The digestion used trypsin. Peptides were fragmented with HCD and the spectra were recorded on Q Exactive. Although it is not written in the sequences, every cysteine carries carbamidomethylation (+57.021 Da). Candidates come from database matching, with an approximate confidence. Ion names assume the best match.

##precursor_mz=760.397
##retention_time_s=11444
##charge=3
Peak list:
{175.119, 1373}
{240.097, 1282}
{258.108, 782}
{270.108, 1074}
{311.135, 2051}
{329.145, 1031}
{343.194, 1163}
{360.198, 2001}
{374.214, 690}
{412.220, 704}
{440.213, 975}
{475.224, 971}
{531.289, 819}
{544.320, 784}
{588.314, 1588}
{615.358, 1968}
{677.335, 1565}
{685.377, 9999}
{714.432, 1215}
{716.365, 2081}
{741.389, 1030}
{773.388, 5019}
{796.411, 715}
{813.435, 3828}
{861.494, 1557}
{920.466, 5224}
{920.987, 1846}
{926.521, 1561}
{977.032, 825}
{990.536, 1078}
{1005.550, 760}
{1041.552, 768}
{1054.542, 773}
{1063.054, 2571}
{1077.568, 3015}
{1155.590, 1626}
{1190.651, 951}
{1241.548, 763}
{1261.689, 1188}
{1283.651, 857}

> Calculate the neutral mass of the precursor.
2278.169 Da. Working: subtract the proton mass 1.00728 from the m/z, then multiply by 3.

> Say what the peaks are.
y1 +R 175.119
y5 685.377
y5^2 343.194
y6 +Q 813.435
y7 +I 926.521
y8 +D 1041.552
y9 +N 1155.590
y10 +Q 1283.651
y16^2 977.032
y17^2 +G 1005.550
y18^2 +N(+0.98) 1063.054
y19^3 +P 741.389
b3 +GPN(+0.98) 270.108
b5 +GL 440.213
b13^2 677.335
y6-17 796.411
y18-17^2 1054.542
a5 412.220

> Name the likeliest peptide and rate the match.
- GPN(+0.98)GLSLDKLQNDIQPWQVR (secure, 99%)